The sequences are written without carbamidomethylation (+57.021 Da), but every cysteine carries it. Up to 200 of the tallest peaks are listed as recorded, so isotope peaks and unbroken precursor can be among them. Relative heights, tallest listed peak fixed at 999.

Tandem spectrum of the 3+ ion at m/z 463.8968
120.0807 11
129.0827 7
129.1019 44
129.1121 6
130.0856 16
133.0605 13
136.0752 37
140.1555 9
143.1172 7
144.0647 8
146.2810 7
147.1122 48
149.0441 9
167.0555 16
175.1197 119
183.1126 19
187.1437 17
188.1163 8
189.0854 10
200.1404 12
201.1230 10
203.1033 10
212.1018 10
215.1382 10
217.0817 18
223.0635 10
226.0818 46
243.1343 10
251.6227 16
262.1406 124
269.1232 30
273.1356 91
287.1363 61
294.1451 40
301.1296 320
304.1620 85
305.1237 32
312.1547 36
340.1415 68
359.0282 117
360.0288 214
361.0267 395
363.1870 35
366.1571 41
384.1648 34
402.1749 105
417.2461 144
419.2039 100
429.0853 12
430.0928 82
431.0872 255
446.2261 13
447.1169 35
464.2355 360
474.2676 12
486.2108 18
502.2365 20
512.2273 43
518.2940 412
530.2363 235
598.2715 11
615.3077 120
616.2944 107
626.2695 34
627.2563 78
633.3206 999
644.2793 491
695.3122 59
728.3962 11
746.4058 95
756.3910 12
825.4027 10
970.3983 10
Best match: HYTQNIDTLER
Confidence: very high
Chemical formula: C59H92N18O21
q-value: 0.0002
Precursor neutral mass: 1388.669 Da
Order taken from the database: H1-Y2
Peak identities:
175.1197 y1 +R
304.1620 y2 +E
417.2461 y3 +L
518.2940 y4 +T
633.3206 y5 +D
746.4058 y6 +I
301.1296 b2 +HY
402.1749 b3 +T
530.2363 b4 +Q
644.2793 b5 +N
287.1363 y2-NH3
615.3077 y5-H2O
616.2944 y5-NH3
728.3962 y6-H2O
384.1648 b3-H2O
512.2273 b4-H2O
626.2695 b5-H2O
627.2563 b5-NH3
273.1356 a2
187.1437 internal TL-CO
189.0854 internal DT-CO
215.1382 internal TL
217.0817 internal DT
243.1343 internal LE
129.1121 imm(R)
136.0752 imm(Y)

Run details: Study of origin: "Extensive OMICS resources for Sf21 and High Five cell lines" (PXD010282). Species listed for the study: Spodoptera frugiperda and Trichoplusia ni. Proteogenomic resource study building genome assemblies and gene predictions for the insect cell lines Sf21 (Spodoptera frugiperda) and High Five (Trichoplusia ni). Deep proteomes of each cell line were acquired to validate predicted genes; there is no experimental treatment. The sample: strain: High Five; material: cells; extract: tryptic peptides, high pH reversed-phase prefractionated; method: MaxQuant Andromeda peak list, HCD FTMS. Proteins were proteolysed with trypsin. Processing: isotope clusters collapsed and converted to charge 1; other peaks left as measured.